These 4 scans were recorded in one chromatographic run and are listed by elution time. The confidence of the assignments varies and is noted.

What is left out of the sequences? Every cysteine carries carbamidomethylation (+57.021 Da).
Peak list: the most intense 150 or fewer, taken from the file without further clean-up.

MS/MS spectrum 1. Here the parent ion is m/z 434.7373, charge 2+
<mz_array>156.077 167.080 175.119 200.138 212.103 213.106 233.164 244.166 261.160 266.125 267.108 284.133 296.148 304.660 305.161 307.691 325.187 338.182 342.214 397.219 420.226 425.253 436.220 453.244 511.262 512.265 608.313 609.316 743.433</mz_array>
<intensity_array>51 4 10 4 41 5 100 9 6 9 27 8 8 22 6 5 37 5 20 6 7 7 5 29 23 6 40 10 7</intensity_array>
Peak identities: no assignments
Match: unknown

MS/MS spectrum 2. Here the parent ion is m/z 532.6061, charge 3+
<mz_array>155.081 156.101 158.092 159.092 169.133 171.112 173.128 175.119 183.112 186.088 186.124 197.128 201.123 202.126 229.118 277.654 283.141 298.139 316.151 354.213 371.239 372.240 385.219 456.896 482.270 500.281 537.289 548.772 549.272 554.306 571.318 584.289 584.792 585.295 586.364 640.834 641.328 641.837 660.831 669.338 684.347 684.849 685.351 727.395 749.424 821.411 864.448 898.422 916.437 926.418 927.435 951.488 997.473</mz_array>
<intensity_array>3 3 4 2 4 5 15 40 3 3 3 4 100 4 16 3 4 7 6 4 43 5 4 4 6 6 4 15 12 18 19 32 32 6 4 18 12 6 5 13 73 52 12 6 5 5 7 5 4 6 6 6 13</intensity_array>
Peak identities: no assignments
Match: no reliable match

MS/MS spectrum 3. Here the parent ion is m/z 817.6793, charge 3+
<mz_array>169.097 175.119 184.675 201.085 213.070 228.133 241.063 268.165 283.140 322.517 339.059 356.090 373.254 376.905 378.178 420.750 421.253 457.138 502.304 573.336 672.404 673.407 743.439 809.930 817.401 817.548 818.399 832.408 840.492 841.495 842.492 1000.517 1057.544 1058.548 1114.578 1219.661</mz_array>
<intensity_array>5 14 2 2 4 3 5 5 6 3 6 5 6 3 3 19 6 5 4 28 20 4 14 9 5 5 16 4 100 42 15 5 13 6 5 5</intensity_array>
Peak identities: no assignments
Match: no reliable match

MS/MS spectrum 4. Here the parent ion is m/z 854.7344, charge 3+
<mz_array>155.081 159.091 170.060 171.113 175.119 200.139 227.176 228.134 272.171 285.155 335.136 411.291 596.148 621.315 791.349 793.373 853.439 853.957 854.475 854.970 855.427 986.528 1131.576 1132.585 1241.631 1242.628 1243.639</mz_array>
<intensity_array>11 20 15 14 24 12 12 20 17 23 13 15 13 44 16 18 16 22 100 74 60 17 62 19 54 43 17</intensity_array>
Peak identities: no assignments
Match: no reliable match

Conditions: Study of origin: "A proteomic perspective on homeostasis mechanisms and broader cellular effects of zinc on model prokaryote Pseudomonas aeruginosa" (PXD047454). Sample from Pseudomonas aeruginosa PAO1. The sample: material: cells; medium: M9 minimal medium; time: 16 h (mid-log phase). The protease here was trypsin. The instrument was Q Exactive.